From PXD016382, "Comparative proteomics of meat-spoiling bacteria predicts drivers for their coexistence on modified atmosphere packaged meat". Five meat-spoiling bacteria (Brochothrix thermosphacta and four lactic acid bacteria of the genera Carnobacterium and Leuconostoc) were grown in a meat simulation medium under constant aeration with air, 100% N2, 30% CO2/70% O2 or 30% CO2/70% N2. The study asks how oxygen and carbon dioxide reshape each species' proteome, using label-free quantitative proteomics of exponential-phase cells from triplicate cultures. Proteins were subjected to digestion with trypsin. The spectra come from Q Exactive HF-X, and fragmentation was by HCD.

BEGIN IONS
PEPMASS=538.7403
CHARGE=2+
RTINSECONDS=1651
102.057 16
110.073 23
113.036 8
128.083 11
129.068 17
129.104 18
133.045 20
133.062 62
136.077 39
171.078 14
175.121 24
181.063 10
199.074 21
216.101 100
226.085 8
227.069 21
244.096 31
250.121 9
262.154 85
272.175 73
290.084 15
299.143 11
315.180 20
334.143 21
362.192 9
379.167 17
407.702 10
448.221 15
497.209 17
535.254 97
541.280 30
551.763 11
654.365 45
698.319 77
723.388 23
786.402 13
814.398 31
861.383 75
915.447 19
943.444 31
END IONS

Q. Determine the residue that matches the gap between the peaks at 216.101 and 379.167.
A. The gap equals 163.066 and corresponds to tyrosine (Y), which has a residue mass of 163.063.

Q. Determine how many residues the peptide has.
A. Residue count: 9.

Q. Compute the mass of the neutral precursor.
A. Taking the proton mass 1.00728 off the m/z and then multiplying by 2 gives 1075.466 Da.

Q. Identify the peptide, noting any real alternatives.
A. TNYYSADSR
Match confidence: firm, 99%

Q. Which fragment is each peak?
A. [(175.121, "y1"), (262.154, "y2"), (448.221, "y4"), (535.254, "y5"), (698.319, "y6"), (861.383, "y7"), (216.101, "b2"), (379.167, "b3"), (199.074, "b2-NH3"), (136.077, "Imm-Y")]

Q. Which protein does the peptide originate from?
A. PspC domain-containing protein (KII88_04075, A0AB35FZ85, Leuconostoc gelidum), residues 68 to 76.

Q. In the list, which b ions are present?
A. b2 and b3.

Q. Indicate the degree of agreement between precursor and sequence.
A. A theoretical m/z of 538.7358 puts the error at +8.3 ppm.

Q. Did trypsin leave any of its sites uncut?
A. No.